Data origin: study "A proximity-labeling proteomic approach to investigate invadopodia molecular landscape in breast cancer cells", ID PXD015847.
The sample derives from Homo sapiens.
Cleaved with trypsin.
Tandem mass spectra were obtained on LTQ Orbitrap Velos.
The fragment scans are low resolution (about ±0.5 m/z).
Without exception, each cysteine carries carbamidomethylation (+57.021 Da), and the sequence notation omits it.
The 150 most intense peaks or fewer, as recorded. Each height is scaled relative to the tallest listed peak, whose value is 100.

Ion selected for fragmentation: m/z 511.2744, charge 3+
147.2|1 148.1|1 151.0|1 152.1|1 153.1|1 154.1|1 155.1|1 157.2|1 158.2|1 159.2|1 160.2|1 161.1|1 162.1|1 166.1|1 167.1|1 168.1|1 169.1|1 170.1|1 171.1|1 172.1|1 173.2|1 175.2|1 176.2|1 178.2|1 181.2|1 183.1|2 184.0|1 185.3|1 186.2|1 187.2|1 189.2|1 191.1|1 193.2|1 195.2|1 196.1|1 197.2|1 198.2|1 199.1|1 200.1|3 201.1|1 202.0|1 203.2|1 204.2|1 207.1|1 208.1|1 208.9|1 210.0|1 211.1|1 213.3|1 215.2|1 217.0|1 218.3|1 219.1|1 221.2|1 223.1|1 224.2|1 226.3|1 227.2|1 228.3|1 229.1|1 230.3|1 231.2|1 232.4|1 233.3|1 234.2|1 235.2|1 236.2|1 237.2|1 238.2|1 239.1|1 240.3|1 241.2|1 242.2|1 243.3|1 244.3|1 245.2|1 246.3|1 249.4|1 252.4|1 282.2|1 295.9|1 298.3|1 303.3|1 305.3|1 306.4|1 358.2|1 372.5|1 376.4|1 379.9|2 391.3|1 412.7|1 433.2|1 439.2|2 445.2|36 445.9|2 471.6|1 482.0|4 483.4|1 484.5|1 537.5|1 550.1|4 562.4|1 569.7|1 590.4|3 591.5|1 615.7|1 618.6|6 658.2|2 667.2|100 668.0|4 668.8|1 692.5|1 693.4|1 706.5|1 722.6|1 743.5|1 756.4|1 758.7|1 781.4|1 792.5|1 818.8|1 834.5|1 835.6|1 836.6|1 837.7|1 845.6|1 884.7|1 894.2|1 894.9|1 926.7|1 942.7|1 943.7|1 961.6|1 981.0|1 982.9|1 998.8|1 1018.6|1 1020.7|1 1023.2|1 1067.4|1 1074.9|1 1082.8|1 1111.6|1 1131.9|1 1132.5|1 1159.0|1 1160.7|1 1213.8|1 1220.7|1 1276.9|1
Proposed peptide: AQPHRPSPASSLQR
Estimated probability: 90%
Also possible: n/a
Theoretical neutral mass: 1530.8015 Da
Mass error: -0.1 ppm
Explained intensity: 71%
Bond coverage: 2 of 13
Species: Homo sapiens
Measured neutral mass: 1530.801 Da
Termini: one end was not made by the enzyme
Assigned peaks: y11²⁺ (618.6); y12²⁺ (667.2); y12³⁺ (445.2); b2 (200.1)